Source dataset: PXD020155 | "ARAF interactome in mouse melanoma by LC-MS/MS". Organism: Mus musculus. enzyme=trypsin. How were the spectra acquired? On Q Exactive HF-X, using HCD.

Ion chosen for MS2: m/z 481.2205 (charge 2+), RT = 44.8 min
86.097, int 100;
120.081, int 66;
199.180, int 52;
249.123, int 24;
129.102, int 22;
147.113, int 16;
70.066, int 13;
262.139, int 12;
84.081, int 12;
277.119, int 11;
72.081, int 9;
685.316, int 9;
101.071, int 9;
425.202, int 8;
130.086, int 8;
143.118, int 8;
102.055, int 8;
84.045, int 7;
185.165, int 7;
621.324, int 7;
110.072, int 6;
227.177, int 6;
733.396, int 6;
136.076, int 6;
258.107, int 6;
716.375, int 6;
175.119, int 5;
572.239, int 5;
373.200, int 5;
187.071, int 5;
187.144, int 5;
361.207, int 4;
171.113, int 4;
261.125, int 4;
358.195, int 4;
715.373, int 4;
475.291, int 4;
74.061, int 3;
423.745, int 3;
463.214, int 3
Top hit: FEIM[+15.9949]YDK - 99%
Modified residues: oxidation on M4
Elemental formula: C44H64N8O14S
Monoisotopic mass: 960.4263 Da
Mass error: +0.2 ppm
Share of listed intensity explained: 65%
Source protein: Interferon-induced very large GTPase 1 (Gvin1, Q80SU7)
Residues: 1948-1954
Neutral mass: 960.426 Da
Ions assigned:
86.097, int 100 = Imm-L/I;
120.081, int 66 = Imm-F;
199.180, int 52 = unknown;
249.123, int 24 = a2;
129.102, int 22 = y1-H2O;
147.113, int 16 = y1;
70.066, int 13 = unknown;
262.139, int 12 = y2;
84.081, int 12 = Imm-K-NH3;
277.119, int 11 = b2;
72.081, int 9 = unknown;
685.316, int 9 = y5;
101.071, int 9 = unknown;
425.202, int 8 = y3;
130.086, int 8 = y1-NH3;
143.118, int 8 = unknown;
102.055, int 8 = Imm-E;
84.045, int 7 = Imm-E-H2O;
185.165, int 7 = unknown;
621.324, int 7 = y5-CH4SO;
110.072, int 6 = unknown;
227.177, int 6 = unknown;
733.396, int 6 = unknown;
136.076, int 6 = Imm-Y;
258.107, int 6 = unknown;
716.375, int 6 = unknown;
175.119, int 5 = unknown;
572.239, int 5 = y4;
373.200, int 5 = unknown;
187.071, int 5 = unknown;
187.144, int 5 = unknown;
361.207, int 4 = unknown;
171.113, int 4 = unknown;
261.125, int 4 = internal IM[+15.9949];
358.195, int 4 = unknown;
715.373, int 4 = unknown;
475.291, int 4 = unknown;
74.061, int 3 = unknown;
423.745, int 3 = unknown;
463.214, int 3 = unknown